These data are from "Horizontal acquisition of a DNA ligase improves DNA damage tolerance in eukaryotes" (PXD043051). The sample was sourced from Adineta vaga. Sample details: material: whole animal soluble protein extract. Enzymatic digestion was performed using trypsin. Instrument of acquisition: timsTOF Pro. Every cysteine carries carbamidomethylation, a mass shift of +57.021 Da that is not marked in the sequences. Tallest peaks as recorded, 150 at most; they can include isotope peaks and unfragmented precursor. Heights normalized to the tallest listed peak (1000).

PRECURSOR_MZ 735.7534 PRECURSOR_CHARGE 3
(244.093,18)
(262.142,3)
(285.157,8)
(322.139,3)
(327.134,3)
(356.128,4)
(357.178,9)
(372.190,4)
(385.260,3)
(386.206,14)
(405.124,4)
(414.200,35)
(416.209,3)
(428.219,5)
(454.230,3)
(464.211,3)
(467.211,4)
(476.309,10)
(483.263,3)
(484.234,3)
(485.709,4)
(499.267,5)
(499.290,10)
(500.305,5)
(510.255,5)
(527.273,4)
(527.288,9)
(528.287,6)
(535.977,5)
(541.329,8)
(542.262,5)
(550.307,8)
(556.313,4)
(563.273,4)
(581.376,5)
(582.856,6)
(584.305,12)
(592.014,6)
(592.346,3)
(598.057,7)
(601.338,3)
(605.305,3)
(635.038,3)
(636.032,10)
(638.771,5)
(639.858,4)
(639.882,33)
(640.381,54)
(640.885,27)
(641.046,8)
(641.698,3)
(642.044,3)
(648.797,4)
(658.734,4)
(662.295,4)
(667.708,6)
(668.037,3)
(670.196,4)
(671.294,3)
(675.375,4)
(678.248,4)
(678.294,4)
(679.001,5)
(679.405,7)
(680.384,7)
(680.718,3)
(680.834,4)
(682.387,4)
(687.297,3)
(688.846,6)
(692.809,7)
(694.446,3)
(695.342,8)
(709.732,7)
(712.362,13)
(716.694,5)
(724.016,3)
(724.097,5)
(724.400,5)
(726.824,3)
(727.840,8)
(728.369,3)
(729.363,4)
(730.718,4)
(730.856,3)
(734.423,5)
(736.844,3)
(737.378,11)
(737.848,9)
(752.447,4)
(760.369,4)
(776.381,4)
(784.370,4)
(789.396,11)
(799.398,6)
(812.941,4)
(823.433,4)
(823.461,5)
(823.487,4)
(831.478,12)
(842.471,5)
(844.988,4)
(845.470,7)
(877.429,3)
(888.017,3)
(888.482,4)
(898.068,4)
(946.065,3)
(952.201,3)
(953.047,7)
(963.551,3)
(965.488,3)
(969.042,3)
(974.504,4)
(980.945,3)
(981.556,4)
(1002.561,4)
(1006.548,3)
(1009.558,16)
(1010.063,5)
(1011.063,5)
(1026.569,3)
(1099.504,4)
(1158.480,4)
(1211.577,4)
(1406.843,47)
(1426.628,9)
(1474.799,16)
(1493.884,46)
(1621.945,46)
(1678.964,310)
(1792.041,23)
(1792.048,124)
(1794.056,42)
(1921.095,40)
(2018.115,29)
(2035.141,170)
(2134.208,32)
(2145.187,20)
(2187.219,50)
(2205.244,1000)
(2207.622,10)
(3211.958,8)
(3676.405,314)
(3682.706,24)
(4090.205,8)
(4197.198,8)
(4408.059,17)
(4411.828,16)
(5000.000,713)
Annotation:
* 285.16 = b(3)
* 357.18 = int(NEL)
* 385.26 = y(3)
* 386.21 = a(4)
* 414.20 = b(4)
* 428.22 = int(ELGQ)
* 476.31 = y(8)²⁺
* 499.29 = a(5)
* 510.26 = b(5)-NH3
* 527.29 = b(5)
* 528.29 = b(5) isotope
* 556.31 = a(6)
* 581.38 = y(5)
* 584.31 = b(6)
* 639.88 = y(11)²⁺
* 695.34 = b(7)-NH3
* 712.36 = b(7)
* 799.40 = b(8)
* 812.94 = b(15)²⁺
* 831.48 = y(15)-NH3²⁺
* 888.02 = y(16)-NH3²⁺
* 1009.56 = y(18)-NH3²⁺
* 1010.06 = y(18)-NH3²⁺ isotope
* 1406.84 = y(12)
* 1493.88 = y(13)
* 1621.95 = y(14)
* 1678.96 = y(15)
* 1792.04 = y(16)
* 1921.10 = y(17)
* 2018.12 = y(18)-NH3
* 2035.14 = y(18)
* 2134.21 = y(19)
* 2205.24 = parent
Putative peptide: AVNELGQSKPTELTRPVIPR (confident)
Calculated monoisotopic mass: 2204.2277 Da; Precursor mass error: +4.8 ppm; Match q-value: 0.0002; Neutral mass: 2204.238 Da